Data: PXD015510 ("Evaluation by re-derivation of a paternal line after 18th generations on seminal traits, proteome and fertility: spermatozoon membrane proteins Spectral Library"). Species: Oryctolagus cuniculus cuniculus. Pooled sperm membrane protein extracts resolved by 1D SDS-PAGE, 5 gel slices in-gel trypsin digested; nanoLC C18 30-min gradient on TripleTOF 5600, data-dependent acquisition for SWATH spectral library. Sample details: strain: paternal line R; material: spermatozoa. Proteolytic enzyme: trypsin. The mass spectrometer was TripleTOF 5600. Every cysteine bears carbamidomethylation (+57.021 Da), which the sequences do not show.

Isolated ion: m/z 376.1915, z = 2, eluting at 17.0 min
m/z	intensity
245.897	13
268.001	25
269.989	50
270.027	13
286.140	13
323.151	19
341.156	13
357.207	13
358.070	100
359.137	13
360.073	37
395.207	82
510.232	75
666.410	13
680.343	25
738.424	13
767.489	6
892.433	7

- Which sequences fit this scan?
  AGLDGYR (fairly high)

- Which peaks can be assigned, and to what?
  - 286.140: internal GLD
- 395.207: y3+
- 510.232: y4+
- 680.343: y6+